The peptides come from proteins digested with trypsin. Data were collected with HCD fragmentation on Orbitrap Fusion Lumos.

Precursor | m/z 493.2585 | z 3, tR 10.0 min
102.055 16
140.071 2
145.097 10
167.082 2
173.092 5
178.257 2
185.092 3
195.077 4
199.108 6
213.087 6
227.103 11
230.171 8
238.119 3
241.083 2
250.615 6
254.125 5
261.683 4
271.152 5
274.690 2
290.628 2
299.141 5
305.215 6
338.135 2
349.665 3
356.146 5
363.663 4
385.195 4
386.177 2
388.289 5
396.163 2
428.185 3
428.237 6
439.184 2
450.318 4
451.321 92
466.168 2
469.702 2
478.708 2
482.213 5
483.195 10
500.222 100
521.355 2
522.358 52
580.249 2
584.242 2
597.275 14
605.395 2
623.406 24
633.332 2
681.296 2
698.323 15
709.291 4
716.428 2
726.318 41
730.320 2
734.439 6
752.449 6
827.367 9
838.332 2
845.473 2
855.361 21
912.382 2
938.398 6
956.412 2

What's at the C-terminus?
It is lysine (K).

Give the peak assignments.
451.321 y1 | 522.358 y2 | 261.683 y2(2+) | 623.406 y3 | 752.449 y4 | 271.152 b2 | 385.195 b3 | 500.222 b4 | 250.615 b4(2+) | 597.275 b5 | 299.141 b5(2+) | 726.318 b6 | 363.663 b6(2+) | 855.361 b7 | 428.185 b7(2+) | 956.412 b8 | 478.708 b8(2+) | 605.395 y3-H2O | 734.439 y4-H2O | 254.125 b2-NH3 | 482.213 b4-H2O | 483.195 b4-NH3 | 580.249 b5-NH3 | 290.628 b5-NH3(2+) | 709.291 b6-NH3 | 838.332 b7-NH3 | 938.398 b8-H2O | 469.702 b8-H2O(2+) | 698.323 a6 | 827.367 a7 | 145.097 int(TA-CO) | 173.092 int(TA) | 185.092 int(DP-CO) | 199.108 int(PE-CO) | 213.087 int(DP) | 227.103 int(PE) | 338.135 int(PEE-H2O) | 356.146 int(PEE) | 386.177 int(RND) | 102.055 E immonium | 305.215 tag ion

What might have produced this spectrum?
  NRNDPEETAK[+304.2071], probability 99%